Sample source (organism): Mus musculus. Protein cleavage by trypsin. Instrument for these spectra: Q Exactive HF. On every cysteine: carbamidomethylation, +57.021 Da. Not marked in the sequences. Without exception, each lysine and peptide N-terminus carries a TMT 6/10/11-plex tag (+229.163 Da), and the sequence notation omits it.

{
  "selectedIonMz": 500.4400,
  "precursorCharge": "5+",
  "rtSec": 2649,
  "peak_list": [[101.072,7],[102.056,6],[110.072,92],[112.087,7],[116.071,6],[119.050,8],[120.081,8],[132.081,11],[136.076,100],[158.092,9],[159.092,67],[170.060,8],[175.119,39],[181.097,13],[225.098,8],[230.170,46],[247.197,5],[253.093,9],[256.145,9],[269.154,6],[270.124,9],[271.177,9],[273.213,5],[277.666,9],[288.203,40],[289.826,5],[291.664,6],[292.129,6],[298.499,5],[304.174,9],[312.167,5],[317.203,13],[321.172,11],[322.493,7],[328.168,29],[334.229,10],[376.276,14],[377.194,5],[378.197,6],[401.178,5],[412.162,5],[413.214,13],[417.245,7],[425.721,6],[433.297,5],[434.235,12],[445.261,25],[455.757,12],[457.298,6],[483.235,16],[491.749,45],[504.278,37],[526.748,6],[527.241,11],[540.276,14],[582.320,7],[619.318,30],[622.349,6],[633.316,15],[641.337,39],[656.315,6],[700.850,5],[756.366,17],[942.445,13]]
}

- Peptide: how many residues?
  The peptide is 17 residues long.

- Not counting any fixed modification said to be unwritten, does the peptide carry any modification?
  No, nothing to report.

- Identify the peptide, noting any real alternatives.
  SQHERDPWYQWDHSELR, probability 90%

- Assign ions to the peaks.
  175.119 y1 +R, 288.203 y2 +L, 417.245 y3 +E, 504.278 y4 +S, 641.337 y5 +H, 321.172 y5++, 756.366 y6 +D, 942.445 y7 +W, 317.203 b1 +S, 445.261 b2 +Q, 582.320 b3 +H, 291.664 b3++, 434.235 b5++ +ER, 289.826 b5+++, 491.749 b6++ +D, 328.168 b6+++, 540.276 b7++ +P, 633.316 b8++ +W, 158.092 y1-NH3, 271.177 y2-NH3, 312.167 y5-H2O++, 526.748 y8-H2O++, 527.241 y8-NH3++, 425.721 b5-NH3++, 483.235 b6-NH3++, 225.098 int. HS, 253.093 int. DH, 292.129 int. YQ, 401.178 int. ERD, 101.072 Imm-Q, 102.056 Imm-E, 110.072 Imm-H, 112.087 Imm-R-NH3, 136.076 Imm-Y, 159.092 Imm-W, 230.170 intact tag

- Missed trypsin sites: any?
  The chain stayed uncut after R5, which makes 1.